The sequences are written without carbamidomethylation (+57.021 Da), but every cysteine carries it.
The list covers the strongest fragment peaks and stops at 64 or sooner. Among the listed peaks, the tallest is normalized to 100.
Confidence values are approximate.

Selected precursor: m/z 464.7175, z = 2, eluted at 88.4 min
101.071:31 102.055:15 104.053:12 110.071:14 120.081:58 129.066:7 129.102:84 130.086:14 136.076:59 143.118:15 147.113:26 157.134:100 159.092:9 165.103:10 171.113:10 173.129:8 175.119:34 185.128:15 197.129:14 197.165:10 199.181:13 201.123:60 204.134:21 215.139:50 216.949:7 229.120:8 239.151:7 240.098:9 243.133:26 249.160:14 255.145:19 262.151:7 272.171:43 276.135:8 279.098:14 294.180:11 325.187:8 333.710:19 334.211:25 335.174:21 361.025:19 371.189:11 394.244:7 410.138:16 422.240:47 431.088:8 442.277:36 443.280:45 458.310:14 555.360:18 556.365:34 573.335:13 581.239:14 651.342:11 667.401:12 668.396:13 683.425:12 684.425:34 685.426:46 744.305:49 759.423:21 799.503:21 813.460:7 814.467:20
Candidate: AIYDMMGK, probability 0.98
Mods: none
Mass error: +1.1 ppm
Explained intensity: 30%
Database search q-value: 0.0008
Ions assigned:
mz,ion
104.05,immonium M
129.10,y_1-H2O
130.09,y_1-NH3
136.08,immonium Y
147.11,y_1
157.13,a_2
185.13,b_2
204.13,y_2
335.17,y_3
410.14,internal YDM
581.24,y_5
744.31,y_6

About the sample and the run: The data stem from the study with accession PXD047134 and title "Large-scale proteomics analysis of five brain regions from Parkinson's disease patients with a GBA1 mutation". Sample: Homo sapiens. Sample conditions: material: brain tissue; clinical group: control. The peptides come from proteins digested with trypsin. The fragmentation method was HCD, and the measurements were made on Q Exactive HF.